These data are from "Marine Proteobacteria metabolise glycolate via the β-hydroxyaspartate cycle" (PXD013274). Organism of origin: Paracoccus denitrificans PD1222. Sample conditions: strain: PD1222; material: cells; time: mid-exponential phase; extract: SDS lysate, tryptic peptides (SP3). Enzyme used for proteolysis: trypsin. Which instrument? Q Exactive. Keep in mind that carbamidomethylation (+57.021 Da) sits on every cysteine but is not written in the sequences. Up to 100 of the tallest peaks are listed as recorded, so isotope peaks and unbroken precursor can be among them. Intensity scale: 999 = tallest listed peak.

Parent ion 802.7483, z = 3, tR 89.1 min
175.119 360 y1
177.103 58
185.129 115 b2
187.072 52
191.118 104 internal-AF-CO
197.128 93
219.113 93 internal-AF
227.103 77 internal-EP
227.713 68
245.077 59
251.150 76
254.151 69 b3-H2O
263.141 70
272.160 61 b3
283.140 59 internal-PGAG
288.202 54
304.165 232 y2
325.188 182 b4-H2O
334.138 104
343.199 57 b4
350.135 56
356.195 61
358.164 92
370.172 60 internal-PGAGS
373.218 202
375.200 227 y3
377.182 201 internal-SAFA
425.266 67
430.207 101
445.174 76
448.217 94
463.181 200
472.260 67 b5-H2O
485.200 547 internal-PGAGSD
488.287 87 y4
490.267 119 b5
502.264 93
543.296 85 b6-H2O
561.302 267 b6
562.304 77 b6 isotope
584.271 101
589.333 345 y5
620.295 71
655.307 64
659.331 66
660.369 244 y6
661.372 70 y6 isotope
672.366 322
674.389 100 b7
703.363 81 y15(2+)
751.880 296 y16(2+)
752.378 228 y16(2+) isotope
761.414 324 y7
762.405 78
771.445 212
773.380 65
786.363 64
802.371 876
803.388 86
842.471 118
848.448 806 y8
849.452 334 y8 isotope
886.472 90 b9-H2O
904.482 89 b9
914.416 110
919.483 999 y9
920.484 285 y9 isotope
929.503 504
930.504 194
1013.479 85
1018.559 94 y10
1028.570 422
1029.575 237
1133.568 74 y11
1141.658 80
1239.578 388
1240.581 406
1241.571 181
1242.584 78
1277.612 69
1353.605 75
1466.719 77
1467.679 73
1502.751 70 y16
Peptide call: AISAFALTEPGAGSDVASTATLAER, 0.90
Elemental formula: C103H168N28O38 | Matched intensity: 53% | Bonds covered: 19 of 24 | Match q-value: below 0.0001 | Protein's organism: Paracoccus denitrificans | Neutral mass: 2405.223 Da | Residues whose order the peaks leave open: A1-I2, T8-E9, G11-S14
Probably co-isolated: VGFADGEYVLNPEVQDMDHLR (3+, m/z 802.05): 288.202 y2, 425.266 y3, 786.363 y6, 914.416 y7, 1013.479 y8, 1239.578 y10, 1466.719 y12